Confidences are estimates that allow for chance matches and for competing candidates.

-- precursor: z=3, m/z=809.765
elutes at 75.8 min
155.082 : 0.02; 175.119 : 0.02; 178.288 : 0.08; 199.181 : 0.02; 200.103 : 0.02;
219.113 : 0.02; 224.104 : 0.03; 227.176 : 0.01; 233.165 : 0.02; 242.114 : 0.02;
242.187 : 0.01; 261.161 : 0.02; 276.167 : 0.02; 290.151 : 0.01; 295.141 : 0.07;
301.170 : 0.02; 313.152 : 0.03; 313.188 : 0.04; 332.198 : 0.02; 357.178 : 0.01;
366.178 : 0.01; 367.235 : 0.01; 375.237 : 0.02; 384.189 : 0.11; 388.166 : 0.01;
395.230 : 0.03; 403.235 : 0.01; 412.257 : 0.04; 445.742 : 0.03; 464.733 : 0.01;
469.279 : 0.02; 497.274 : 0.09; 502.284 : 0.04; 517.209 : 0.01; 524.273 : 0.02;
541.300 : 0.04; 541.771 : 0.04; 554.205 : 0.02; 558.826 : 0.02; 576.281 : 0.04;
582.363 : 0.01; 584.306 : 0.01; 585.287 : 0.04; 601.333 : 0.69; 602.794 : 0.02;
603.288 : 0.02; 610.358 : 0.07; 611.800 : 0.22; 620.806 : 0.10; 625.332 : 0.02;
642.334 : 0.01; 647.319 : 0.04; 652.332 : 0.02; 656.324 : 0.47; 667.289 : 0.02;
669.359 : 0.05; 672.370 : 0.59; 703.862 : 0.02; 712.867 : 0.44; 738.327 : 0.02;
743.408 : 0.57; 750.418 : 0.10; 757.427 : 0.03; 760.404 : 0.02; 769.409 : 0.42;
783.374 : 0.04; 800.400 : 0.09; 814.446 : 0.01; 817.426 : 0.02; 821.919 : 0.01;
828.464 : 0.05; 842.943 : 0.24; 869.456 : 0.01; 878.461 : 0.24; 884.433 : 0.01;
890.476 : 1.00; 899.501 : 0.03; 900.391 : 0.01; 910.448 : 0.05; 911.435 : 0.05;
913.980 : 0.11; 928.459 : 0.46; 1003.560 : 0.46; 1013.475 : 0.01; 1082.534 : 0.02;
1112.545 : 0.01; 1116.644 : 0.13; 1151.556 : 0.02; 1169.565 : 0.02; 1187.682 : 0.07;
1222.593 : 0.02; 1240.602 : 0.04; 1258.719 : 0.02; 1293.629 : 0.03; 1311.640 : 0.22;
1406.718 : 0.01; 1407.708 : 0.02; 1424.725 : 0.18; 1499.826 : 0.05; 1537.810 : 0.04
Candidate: QALVEQMQPGSAALIFAAPEVTR
Confidence: 99%
PTMs: none
Formula: C107H175N29O33S
Explained intensity: 66%
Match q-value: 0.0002
Organism: Escherichia coli
Residues whose order the peaks leave open: Q1-A2, P9-G10, P19-E20
Explained peaks: 155.082 [internal PG]; 175.119 [y1]; 199.181 [internal LI-CO]; 200.103 [b2]; 219.113 [internal FA]; 224.104 [internal PGS-H2O]; 227.176 [internal LI]; 233.165 [internal IF-CO]; 242.114 [internal PGS]; 261.161 [internal IF]; 276.167 [y2]; 290.151 [internal FAA]; 301.170 [y5^2]; 313.152 [internal PGSA]; 313.188 [b3]; 332.198 [internal IFA]; 357.178 [internal VEQ]; 375.237 [y3]; 384.189 [internal PGSAA]; 388.166 [internal QMQ]; 395.230 [b4-NH3]; 403.235 [internal IFAA]; 412.257 [b4]; 445.742 [y8^2]; 497.274 [internal PGSAAL]; 502.284 [y9^2]; 517.209 [internal EQMQ]; 524.273 [b5-NH3]; 541.300 [b5]; 558.826 [y10^2]; 584.306 [y5-NH3]; 601.333 [y5]; 652.332 [b6-NH3]; 669.359 [b6]; 672.370 [y6]; 743.408 [y7]; 750.418 [y15^2]; 783.374 [b7-NH3]; 800.400 [b7]; 814.446 [y16^2]; 890.476 [y8]; 910.448 [b8-H2O]; 911.435 [b8-NH3]; 928.459 [b8]; 1003.560 [y9]; 1082.534 [b10]; 1116.644 [y10]; 1151.556 [b11-H2O]; 1169.565 [b11]; 1187.682 [y11]; 1222.593 [b12-H2O]; 1240.602 [b12]; 1258.719 [y12]; 1293.629 [b13-H2O]; 1311.640 [b13]; 1406.718 [b14-H2O]; 1407.708 [b14-NH3]; 1424.725 [b14]; 1499.826 [y15]; 1537.810 [b15]

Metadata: Source species: Escherichia coli. Conditions of this sample: fraction: peptide SEC fraction 7. Proteolysis: trypsin. The fragmentation method was HCD, and the measurements were made on Orbitrap Fusion Lumos.